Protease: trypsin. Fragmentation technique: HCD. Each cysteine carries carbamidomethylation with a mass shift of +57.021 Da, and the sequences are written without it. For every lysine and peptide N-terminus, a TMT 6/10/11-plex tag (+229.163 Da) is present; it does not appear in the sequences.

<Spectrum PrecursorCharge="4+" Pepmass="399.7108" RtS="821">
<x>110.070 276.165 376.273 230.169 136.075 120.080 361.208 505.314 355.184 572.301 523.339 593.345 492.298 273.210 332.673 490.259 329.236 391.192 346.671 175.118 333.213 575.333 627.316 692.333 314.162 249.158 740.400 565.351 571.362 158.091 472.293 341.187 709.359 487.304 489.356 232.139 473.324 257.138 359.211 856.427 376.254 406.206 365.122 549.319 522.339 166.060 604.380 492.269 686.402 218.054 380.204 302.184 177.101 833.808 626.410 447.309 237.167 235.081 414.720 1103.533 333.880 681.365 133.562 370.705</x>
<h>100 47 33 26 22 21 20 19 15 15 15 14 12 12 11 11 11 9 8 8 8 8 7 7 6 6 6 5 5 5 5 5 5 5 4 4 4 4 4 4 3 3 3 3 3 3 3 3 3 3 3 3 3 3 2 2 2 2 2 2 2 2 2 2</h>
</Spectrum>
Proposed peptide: MPNHFLHVDTR
How sure: confident, 99%
Lower-ranked matches: none
Formula: C68[13C]4H111N20[15N]O18S
Explained intensity: 55%
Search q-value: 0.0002
Observed mass: 1594.814 Da
Order not shown by the fragments: P2-N3
Fragment matches: immonium H at 110.070; immonium F at 120.080; y1-NH3 at 158.091; y1 at 175.118; cleaved tag at 230.169; y2 at 276.165; y5++ at 314.162; a1 at 333.213; b4-NH3++ at 346.671; b4++ at 355.184; b1 at 361.208; y6++ at 370.705; y3 at 391.192; y4 at 490.259; b3 at 572.301; y5 at 627.316; a4 at 681.365; b4-NH3 at 692.333; b4 at 709.359; y6 at 740.400; b5 at 856.427